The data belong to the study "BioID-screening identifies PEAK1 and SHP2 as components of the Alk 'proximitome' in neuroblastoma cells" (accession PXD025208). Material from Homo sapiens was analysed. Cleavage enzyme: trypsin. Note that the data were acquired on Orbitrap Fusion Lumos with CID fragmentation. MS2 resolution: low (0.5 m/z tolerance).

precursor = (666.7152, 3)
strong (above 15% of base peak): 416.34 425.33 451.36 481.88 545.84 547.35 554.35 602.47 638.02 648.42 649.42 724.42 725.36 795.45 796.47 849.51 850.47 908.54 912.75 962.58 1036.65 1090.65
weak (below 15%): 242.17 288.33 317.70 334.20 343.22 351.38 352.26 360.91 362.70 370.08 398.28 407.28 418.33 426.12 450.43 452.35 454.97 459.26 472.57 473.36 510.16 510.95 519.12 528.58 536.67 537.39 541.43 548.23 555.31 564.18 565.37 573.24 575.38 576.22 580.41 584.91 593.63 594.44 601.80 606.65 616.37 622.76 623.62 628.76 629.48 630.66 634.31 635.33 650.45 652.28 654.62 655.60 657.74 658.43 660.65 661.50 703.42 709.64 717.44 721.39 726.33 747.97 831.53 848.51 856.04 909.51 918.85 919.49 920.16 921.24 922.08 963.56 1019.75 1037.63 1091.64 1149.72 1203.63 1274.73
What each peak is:
mz,ion
288.33,y2 +LR
425.33,y3 +H
554.35,y4 +E
724.42,y6 +GL
795.45,y7 +A
398.28,y7^2+
908.54,y8 +I
454.97,y8^2+
1036.65,y9 +Q
1149.72,y10 +L
575.38,y10^2+
418.33,b1 +[+304.2071]-L
547.35,b2 +E
634.31,b3 +S
721.39,b4 +S
849.51,b5 +Q
962.58,b6 +L
481.88,b6^2+
1090.65,b7 +Q
545.84,b7^2+
1203.63,b8 +I
602.47,b8^2+
1274.73,b9 +A
638.02,b9^2+
856.04,b13^2+
912.75,b14^2+ +L
407.28,y3-18
649.42,y5-18
616.37,b3-18
703.42,b4-18
831.53,b5-18
593.63,b8-18^2+
548.23,b2 13C
555.31,y4 13C
635.33,b3 13C
725.36,y6 13C
796.47,y7 13C
850.47,b5 13C
909.51,y8 13C
963.56,b6 13C
1037.63,y9 13C
1091.64,b7 13C
Leading candidate: [+304.2071]-LESSQLQIAGLEHLR
Conf.: very high
PTMs: a TMTpro tag on the N-terminus | Molecular formula: C81[13C]7H149N23[15N]2O27 | Cleavages seen: 13 of 14 | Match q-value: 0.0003 | From protein: Golgin subfamily B member 1 (GOLGB1, Q14789) | Position in protein: 1374-1388 | Organism: Homo sapiens